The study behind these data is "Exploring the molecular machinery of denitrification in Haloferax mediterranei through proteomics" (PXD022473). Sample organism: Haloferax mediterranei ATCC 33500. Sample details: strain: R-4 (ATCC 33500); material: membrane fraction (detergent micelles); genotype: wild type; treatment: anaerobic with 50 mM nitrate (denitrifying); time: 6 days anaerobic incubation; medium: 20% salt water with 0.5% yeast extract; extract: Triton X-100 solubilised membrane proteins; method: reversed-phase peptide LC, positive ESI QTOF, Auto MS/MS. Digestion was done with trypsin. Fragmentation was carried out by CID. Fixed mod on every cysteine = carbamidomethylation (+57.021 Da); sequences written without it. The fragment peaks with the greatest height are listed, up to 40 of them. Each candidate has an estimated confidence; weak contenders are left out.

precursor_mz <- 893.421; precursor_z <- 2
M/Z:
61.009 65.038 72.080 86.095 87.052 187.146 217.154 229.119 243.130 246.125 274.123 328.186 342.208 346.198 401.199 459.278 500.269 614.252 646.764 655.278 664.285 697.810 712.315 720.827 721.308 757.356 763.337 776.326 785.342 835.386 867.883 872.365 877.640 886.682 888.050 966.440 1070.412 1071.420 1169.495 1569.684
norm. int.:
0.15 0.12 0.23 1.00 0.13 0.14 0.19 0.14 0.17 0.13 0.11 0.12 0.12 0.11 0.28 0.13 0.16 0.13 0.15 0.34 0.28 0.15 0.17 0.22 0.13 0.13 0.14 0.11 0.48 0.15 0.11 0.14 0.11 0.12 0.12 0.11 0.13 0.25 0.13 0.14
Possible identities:
1. CIPHEMNGMVGTIEVV, probability 0.85
2. other, probability 0.15
PTMs: only the fixed ones; Theoretical neutral mass: 1784.8259 Da; Explained intensity: 57%; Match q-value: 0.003; Protein: Copper-binding plastocyanin like protein (pcy, I3R9L7); Species: Haloferax mediterranei; Precursor neutral mass: 1784.827 Da; Specificity: one end was not made by the enzyme; Residues the ladder does not order: C1-I2, P3-M9, G11-T12
Peak labels:
86.10,imm. L/I
785.34,b14++
655.28,b12-H2O++
664.29,b12++
72.08,imm. V
720.83,b13++
217.15,y2+
712.32,b13-NH3++
229.12,int(EV)
1569.68,b14+
1169.50,b10+
459.28,y4+
1070.41,b9+
246.13,a2+
328.19,y3-H2O+
346.20,y3+
274.12,b2+
776.33,b14-H2O++